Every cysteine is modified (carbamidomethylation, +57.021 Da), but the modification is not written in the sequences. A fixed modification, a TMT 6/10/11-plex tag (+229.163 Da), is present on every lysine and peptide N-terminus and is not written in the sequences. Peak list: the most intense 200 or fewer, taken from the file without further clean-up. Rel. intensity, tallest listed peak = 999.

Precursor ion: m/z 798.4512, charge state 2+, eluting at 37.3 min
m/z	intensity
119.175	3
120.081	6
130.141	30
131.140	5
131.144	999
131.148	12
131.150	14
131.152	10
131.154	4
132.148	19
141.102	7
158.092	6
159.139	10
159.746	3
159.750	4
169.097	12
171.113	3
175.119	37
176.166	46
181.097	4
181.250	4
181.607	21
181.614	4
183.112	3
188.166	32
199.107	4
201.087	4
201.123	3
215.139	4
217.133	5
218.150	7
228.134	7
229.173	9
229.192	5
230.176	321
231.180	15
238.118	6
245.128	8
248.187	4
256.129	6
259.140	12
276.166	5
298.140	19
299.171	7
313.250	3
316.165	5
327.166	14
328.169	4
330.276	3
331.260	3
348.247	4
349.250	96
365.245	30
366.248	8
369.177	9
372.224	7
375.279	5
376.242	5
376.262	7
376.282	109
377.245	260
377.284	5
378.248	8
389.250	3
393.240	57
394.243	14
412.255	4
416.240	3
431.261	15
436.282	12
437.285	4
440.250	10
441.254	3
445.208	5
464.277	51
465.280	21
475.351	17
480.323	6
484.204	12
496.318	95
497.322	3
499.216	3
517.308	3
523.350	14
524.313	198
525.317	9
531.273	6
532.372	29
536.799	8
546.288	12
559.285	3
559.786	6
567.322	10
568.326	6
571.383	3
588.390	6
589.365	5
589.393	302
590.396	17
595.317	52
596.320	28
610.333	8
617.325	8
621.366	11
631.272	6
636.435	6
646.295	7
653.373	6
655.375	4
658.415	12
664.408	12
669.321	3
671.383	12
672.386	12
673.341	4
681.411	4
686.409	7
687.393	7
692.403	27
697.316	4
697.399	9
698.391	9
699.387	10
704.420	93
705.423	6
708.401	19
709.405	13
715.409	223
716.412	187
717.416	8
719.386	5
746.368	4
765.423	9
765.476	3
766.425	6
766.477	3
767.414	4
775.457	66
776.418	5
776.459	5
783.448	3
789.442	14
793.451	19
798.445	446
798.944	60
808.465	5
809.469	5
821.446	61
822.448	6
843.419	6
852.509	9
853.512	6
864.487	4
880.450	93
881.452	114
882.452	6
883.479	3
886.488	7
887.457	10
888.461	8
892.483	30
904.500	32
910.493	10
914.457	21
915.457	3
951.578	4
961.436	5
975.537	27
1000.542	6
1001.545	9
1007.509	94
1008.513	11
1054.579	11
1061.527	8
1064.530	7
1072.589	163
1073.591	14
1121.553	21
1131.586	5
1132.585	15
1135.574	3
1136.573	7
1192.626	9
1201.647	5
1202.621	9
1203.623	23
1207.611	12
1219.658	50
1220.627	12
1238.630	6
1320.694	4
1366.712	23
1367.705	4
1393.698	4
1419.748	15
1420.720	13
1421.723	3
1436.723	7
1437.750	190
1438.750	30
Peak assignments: y1 +K = 376.282, y2 +V = 475.351, y3 +G = 532.372, y4 +G = 589.393, y5 +N[+0.9840] = 704.420, y6 +A = 775.457, y7 +E = 904.500, y8 +A = 975.537, y9 +P = 1072.589, y9 2+ = 536.799, y10 +F = 1219.658, y10 2+ = 610.333, b1 +F = 377.245, b2 +F = 524.313, b3 +P = 621.366, b4 +A = 692.403, b5 +E = 821.446, b6 +A = 892.483, b7 +N[+0.9840] = 1007.509, b8 +G = 1064.530, b9 +G = 1121.553, b10 +V = 1220.627, y4-H2O = 571.383, y5-NH3 = 687.393, y7-H2O = 886.488, y9-H2O = 1054.579, y10-H2O = 1201.647, b10-H2O = 1202.621, a1 = 349.250, a2 = 496.318, a4 = 664.408, a5 = 793.451, a6 = 864.487, a10 = 1192.626, precursor-H2O 2+ = 789.442, int. PA-CO = 141.102, int. PA = 169.097, int. AE = 201.087, int. FP-CO = 217.133, int. FP = 245.128, int. PAE = 298.140, int. FPA = 316.165, int. PAEA = 369.177, int. PAEAN[+0.9840] = 484.204, imm(F) = 120.081, reporter ion = 130.141, reporter ion = 131.140, reporter ion = 131.144, reporter ion = 131.148, reporter ion = 131.150, reporter ion = 131.152, y1 M+1 = 377.284, b1 M+1 = 378.248, a2 M+1 = 497.322, b2 M+1 = 525.317, y4 M+1 = 590.396, y5 M+1 = 705.423, y6 M+1 = 776.459, b5 M+1 = 822.448, b7 M+1 = 1008.513, y9 M+1 = 1073.591
Peptide call: FFPAEAN[+0.9840]GGVK (high, 99%)
Molecular formula: C69[13C]8H116N14[15N]2O20 | Monoisotopic mass: 1594.8761 Da | Explained intensity: 52% | Neutral mass: 1594.888 Da | Residues the ladder does not order: none

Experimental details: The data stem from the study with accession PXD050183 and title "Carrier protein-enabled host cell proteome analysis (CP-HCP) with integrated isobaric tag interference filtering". Organism of origin: Escherichia coli. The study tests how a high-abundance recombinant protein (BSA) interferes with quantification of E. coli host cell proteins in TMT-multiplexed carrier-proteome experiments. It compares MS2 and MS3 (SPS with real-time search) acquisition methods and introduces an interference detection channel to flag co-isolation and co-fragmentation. Enzyme used for proteolysis: trypsin. Mass spectrometer Orbitrap Fusion, fragmentation HCD.